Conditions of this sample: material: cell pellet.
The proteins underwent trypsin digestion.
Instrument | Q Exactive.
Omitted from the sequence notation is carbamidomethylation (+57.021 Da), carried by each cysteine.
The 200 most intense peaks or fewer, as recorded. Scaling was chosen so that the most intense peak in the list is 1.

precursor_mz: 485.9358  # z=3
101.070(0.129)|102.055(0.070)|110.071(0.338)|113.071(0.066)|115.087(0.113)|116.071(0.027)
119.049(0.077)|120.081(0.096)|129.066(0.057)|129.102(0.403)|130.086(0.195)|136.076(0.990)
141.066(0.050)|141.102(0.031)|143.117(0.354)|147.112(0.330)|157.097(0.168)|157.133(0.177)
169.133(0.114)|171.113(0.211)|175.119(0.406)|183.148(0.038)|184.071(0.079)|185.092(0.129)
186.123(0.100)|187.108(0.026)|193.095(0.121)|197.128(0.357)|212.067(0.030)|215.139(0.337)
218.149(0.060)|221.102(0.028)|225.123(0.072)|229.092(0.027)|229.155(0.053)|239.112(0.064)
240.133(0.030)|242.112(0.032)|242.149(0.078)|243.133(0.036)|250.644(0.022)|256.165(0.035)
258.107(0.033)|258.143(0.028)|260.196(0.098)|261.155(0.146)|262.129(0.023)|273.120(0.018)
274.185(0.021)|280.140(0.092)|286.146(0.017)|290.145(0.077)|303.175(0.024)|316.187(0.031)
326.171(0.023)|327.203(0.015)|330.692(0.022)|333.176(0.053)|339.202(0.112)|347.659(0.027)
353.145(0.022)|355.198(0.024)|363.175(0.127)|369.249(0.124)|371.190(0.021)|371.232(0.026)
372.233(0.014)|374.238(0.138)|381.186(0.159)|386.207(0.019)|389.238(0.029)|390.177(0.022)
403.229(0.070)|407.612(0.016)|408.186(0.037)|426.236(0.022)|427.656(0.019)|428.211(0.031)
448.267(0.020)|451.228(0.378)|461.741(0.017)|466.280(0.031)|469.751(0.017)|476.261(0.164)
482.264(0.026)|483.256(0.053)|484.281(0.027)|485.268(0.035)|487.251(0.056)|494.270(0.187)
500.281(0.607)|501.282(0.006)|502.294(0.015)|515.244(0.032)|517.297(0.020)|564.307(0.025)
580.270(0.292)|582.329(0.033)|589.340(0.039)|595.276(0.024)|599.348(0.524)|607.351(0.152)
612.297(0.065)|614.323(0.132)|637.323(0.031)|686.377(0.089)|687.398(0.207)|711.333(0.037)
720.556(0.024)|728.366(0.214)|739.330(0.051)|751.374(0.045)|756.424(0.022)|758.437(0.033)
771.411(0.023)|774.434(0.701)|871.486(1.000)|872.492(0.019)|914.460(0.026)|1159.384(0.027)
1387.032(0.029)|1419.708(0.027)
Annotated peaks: 101.070 imm. Q, 110.071 imm. H, 115.087 a2, 129.102 y1-H2O, 130.086 y1-NH3, 136.076 imm. Y, 147.112 y1, 261.155 y2, 262.129 b3-H2O, 280.140 b3, 339.202 internal PQL, 363.175 b4-H2O, 374.238 y3, 381.186 b4, 426.236 internal SPQL, 476.261 b5-H2O, 494.270 b5, 502.294 y4, 589.340 b6-H2O, 599.348 y5, 607.351 b6, 686.377 y6
Top candidate: AAHTILYSPQLNK (high)
Modifications: none; Calculated monoisotopic mass: 1454.7882 Da; Error: -1.8 ppm; Intensity explained: 33%; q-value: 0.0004; Neutral mass: 1454.786 Da
Another precursor seems to contribute: ELNNPLDR (2+, m/z 485.75): 175.119 y1, 243.133 b2, 290.145 y2, 403.229 y3, 500.281 y4, 614.323 y5, 728.366 y6